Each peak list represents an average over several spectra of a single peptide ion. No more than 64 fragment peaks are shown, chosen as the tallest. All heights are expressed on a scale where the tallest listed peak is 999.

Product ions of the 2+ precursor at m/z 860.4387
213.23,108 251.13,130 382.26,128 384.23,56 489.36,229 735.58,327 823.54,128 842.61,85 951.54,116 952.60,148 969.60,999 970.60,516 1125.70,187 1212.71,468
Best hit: YSSGISGVPHFVINDK
Confidence: strong
Other candidates: none close
Modified residues: none
Chemical formula: C78H118N20O24
Order not shown by the fragments: Y1-S2, S3-I5, G7-V8, P9-V12, I13-K16
Labelled peaks: 489.36 (y4), 969.60 (y8), 1125.70 (y10), 1212.71 (y11), 251.13 (b2), 951.54 (y8-H2O), 952.60 (y8-NH3), 735.58 (y6 or y14(2+)), 970.60 (y8 isotope)

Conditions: Sample from Zea mays. MS/MS fragmentation: HCD. Fragment tolerance: 0.5 m/z.